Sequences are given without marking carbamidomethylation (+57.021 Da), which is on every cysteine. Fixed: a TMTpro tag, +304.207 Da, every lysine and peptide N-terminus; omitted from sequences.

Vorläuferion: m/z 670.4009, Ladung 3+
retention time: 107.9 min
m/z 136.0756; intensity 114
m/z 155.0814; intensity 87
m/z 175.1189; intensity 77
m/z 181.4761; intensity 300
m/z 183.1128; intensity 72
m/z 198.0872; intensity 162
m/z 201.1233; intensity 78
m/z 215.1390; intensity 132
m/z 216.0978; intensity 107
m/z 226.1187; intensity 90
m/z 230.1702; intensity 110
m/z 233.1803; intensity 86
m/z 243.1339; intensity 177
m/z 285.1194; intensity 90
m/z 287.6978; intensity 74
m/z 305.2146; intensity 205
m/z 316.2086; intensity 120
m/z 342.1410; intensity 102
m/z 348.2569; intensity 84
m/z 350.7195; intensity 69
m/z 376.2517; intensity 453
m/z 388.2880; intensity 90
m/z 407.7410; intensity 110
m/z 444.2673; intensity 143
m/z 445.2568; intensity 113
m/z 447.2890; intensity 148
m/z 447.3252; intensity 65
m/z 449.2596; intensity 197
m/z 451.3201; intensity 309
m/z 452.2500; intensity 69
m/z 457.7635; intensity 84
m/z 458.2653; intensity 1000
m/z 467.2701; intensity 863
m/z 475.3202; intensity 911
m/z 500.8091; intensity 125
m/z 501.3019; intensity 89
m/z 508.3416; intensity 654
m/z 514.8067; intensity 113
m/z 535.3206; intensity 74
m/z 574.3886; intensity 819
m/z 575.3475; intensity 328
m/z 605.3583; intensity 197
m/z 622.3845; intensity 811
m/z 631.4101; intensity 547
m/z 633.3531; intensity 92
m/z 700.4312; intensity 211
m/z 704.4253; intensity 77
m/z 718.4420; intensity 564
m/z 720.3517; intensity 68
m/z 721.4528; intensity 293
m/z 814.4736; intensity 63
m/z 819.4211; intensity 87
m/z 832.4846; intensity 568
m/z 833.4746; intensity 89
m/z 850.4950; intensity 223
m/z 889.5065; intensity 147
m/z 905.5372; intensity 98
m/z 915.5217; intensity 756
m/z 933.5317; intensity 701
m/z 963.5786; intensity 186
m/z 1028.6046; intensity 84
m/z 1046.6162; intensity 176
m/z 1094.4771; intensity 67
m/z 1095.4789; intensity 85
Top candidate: AVVGSNTIIEVNGK, 99%
Chemical formula: C76[13C]14H155N19[15N]4O27
Monoisotopic mass: 2008.1814 Da
Error: -0.3 ppm
Backbone bonds with an ion: 13 of 13
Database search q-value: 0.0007
Neutral mass: 2008.181 Da
Marked peaks:
internal NT-H2O 198.0872
internal TI 215.1390
internal NT 216.0978
internal IE 243.1339
whole tag 305.2146
a1 348.2569
b1 376.2517
a2 447.3252
y1 451.3201
b2 475.3202
y2 508.3416
b3 574.3886
y3-NH3 605.3583
y3 622.3845
b4 631.4101
b5-H2O 700.4312
y4-NH3 704.4253
b5 718.4420
y4 721.4528
b6-H2O 814.4736
b6 832.4846
y5-NH3 833.4746
y5 850.4950
a7 905.5372
b7-H2O 915.5217
b7 933.5317
y6 963.5786
b8-H2O 1028.6046
b8 1046.6162

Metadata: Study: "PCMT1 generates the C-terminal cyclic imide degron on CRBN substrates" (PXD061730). Organisms in this study: Homo sapiens and Mus musculus. Sample details: run type: fraction series; material: hippocampus; tmt channels: wild type and Crbn knockout mice (4 each); fraction: 14. Proteins were digested with trypsin. Which instrument and fragmentation? Orbitrap Eclipse and HCD.